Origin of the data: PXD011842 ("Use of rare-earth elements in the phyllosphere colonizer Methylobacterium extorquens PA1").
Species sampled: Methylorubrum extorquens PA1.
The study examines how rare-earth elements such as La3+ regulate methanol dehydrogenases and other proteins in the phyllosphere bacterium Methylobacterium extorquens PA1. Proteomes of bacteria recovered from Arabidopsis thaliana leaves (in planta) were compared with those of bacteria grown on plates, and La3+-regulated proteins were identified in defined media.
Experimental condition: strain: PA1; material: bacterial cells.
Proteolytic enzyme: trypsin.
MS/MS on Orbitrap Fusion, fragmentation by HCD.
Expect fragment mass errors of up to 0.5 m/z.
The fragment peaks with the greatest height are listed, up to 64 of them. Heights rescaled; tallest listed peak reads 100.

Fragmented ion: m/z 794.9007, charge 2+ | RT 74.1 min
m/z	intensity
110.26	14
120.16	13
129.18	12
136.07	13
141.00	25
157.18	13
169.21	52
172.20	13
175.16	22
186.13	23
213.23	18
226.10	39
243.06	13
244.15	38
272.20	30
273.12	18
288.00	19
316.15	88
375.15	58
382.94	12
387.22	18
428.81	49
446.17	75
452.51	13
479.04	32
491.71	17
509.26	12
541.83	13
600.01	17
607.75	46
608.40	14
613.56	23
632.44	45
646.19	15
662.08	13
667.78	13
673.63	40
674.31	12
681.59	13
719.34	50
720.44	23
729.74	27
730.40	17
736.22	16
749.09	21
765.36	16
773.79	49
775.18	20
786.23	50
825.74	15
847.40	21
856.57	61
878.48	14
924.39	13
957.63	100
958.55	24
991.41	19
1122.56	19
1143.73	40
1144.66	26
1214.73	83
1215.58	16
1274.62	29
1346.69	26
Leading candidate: [Carbamyl]-SIMAWTHSGSTVLR
P(correct): 90%
Molecular formula: C68H109N21O21S | Monoisotopic mass: 1587.7828 Da | Share of listed intensity explained: 51% | Bond coverage: 8 of 13 | Protein match: Pyruvate kinase (pyk, A0A1S1P7P5) | Residues: 372-385 | Species: Methylorubrum extorquens | Precursor neutral mass: 1587.787 Da | Residues whose order the peaks leave open: S1-I2, S8-T11, V12-L13
Labelled peaks: 110.26 [imm H]; 157.18 [y(1)-H2O]; 175.16 [y(1)]; 226.10 [b(2)-H2O]; 244.15 [b(2)]; 375.15 [b(3)]; 387.22 [y(3)]; 428.81 [y(8)++]; 446.17 [b(4)]; 607.75 [y(11)++]; 632.44 [y(6) or b(5)]; 673.63 [y(12)++]; 719.34 [y(7)]; 720.44 [y(7) isotope]; 786.23 [p-H2O++]; 856.57 [y(8)]; 957.63 [y(9)]; 958.55 [y(9) isotope]; 1143.73 [y(10)]; 1144.66 [y(10) isotope]; 1214.73 [y(11)]; 1215.58 [y(11) isotope]